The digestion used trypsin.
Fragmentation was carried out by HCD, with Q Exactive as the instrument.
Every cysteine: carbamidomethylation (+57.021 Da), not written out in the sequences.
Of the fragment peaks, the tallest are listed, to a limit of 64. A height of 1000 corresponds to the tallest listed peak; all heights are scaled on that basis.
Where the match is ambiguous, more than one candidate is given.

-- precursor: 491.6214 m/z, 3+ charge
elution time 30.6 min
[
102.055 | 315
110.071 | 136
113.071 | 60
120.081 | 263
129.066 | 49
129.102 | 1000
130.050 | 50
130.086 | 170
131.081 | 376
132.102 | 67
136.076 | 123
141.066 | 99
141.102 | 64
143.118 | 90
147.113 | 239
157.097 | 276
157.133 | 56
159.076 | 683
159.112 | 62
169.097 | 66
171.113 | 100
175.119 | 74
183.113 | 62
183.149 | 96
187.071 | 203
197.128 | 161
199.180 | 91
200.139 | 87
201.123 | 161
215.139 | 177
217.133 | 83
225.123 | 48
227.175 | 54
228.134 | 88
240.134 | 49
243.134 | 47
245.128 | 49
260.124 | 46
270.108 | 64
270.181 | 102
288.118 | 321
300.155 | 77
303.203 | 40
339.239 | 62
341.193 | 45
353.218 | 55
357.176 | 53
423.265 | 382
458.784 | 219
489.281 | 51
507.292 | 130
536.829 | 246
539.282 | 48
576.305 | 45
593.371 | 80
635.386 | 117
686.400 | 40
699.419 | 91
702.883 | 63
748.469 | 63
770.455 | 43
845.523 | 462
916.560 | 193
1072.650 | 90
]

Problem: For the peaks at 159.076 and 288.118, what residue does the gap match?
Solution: The residue mass of glutamate (E) is 129.043, which matches the gap of 129.042.

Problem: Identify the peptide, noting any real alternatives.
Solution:
- TGEIGVAPLKGFGVK [99%]

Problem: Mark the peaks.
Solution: 147.11 = y1; 303.20 = y3; 507.29 = y5; 635.39 = y6; 748.47 = y7; 845.52 = y8; 423.27 = y8 2+; 916.56 = y9; 458.78 = y9 2+; 1072.65 = y11; 536.83 = y11 2+; 593.37 = y12 2+; 686.40 = y14 2+; 159.08 = b2; 288.12 = b3; 129.10 = y1-H2O; 130.09 = y1-NH3; 141.07 = b2-H2O; 270.11 = b3-H2O; 539.28 = b6-H2O; 131.08 = a2; 260.12 = a3; 141.10 = internal AP-CO; 143.12 = internal IG-CO; 157.10 = internal GV; 169.10 = internal AP; 171.11 = internal IG; 187.07 = internal GE; 215.14 = internal EI-CO; 225.12 = internal EI-H2O; 228.13 = internal GVA; 243.13 = internal EI; 270.18 = internal IGV; 300.16 = internal GEI; 339.24 = internal PLK; 357.18 = internal GEIG; 102.06 = E immonium; 120.08 = F immonium